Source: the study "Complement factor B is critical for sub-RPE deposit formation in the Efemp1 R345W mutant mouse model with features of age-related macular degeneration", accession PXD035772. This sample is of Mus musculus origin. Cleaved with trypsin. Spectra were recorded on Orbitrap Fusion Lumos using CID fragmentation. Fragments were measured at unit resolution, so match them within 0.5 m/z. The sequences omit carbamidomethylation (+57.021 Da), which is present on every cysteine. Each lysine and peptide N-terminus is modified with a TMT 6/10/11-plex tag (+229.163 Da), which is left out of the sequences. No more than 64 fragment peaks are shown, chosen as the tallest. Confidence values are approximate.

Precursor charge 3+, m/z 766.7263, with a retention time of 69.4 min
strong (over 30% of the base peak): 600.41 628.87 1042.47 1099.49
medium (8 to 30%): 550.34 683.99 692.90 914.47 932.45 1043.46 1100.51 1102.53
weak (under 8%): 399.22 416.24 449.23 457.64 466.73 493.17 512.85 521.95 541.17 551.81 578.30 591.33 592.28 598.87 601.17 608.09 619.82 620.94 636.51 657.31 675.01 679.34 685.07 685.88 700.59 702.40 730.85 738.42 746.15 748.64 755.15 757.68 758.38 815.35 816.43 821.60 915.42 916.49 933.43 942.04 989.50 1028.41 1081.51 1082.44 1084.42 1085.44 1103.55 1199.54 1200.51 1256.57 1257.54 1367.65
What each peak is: y7 at 932.45 | y7 2+ at 466.73 | y8 +G at 989.50 | y9 +P(+15.99) at 1102.53 | y10 +P at 1199.54 | y10 2+ at 600.41 | y11 +G at 1256.57 | y11 2+ at 628.87 | y12 2+ +Q at 692.90 | y15 2+ +TGV at 821.60 | y18 2+ +P(+15.99)GA at 942.04 | b5 at 657.31 | b6 +T at 758.38 | b7 +G at 815.35 | b8 +V at 914.47 | b9 +Q at 1042.47 | b10 +G at 1099.49 | b10 2+ at 550.34 | b11 2+ +P at 598.87 | y12-NH3 at 1367.65 | b10-H2O at 1081.51 | b13 2+ or y12-H2O 2+ at 683.99 | b7 isotope at 816.43 | b9 isotope at 1043.46 | b10 isotope at 1100.51 | y9 isotope at 1103.55 | y10 isotope at 1200.51 | y11 isotope at 1257.54
First choice: GEP(+15.99)GATGVQGPP(+15.99)GP(+15.99)AGEEGK (confidence 70%)
Measured neutral mass: 2297.157 Da